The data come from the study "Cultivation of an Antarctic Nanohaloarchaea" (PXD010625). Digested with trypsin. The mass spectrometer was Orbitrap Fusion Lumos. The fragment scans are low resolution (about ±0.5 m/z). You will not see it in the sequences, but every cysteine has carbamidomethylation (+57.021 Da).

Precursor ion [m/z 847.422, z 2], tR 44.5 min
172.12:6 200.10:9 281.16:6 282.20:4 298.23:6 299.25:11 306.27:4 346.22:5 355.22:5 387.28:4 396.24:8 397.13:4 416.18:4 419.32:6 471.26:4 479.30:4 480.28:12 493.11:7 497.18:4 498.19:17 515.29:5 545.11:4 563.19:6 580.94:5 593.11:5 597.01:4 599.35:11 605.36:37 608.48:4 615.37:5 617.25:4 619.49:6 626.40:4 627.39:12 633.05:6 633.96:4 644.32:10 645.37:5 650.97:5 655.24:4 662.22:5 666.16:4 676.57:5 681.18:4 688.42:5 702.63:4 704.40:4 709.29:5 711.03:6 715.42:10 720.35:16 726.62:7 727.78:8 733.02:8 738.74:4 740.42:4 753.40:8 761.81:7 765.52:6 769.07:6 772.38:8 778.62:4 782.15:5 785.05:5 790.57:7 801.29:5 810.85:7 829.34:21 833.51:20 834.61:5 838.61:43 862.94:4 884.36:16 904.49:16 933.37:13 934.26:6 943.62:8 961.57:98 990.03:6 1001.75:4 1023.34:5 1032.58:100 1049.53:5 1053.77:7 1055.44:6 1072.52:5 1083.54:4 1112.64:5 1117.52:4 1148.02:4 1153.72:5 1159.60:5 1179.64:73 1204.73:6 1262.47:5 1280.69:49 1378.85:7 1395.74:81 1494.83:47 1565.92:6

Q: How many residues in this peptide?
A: Residue count: 15.

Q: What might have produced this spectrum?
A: {"QAVDTFAGALDWLMR": "secure"}

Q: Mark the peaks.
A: a2 172.12, b2 200.10, b3-H2O 281.16, b3 299.25, y2 306.27, b4-H2O 396.24, y3 419.32, b5-H2O 497.18, b5-NH3 498.19, b5 515.29, y4 605.36, b6-H2O 644.32, b7-H2O 715.42, y5 720.35, b8-H2O 772.38, y6 833.51, y6+i 834.61, parent-H2O²⁺ 838.61, y7 904.49, y8-H2O 943.62, y8 961.57, y9 1032.58, b11-NH3 1072.52, y10 1179.64, y11 1280.69, y12 1395.74, y13 1494.83, y14 1565.92

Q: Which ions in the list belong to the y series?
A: y2, y3, y4, y5, y6, y7, y8, y9, y10, y11, y12, y13 and y14.

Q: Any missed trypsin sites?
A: There are none.

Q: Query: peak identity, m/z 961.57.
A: The ion y8 gives the peak at m/z 961.57; it corresponds to the last 8 residues (GALDWLMR), charge 1+.